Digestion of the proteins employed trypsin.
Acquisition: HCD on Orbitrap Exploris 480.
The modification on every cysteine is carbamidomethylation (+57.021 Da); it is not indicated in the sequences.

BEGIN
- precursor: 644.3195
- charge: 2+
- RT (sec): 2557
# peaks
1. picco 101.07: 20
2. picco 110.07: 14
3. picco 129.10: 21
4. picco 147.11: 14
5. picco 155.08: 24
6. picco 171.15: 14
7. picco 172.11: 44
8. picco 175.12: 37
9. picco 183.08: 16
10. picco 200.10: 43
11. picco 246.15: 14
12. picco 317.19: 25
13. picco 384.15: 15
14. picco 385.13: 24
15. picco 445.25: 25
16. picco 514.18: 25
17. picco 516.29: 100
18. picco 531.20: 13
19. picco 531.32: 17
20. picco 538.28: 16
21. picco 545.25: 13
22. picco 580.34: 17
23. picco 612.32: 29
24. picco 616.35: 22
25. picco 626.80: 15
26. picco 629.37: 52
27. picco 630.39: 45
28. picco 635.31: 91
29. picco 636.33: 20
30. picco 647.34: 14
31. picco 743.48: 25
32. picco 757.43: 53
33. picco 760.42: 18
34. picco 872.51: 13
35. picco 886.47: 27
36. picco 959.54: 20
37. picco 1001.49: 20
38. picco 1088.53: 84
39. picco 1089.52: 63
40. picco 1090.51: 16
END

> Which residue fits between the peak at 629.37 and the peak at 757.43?
Measured gap 128.06 versus residue mass 128.06: a match to glutamine (Q).

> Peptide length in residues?
Its length is 12 residues.

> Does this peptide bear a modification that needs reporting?
No modifications to list.

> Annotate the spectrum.
101.07: a1
172.11: a2
175.12: y1
183.08: b2-NH3
200.10: b2
246.15: y2
317.19: y3
384.15: b4-H2O
385.13: b4-NH3
445.25: y4
514.18: b5-NH3
516.29: y5
531.20: b5
629.37: y6
635.31: prec-H2O++
757.43: y7
886.47: y8
1001.49: y9
1088.53: y10

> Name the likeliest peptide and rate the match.
QASDEQIAQAAR (prob. 0.99)

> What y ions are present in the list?
y1, y2, y3, y4, y5, y6, y7, y8, y9 and y10.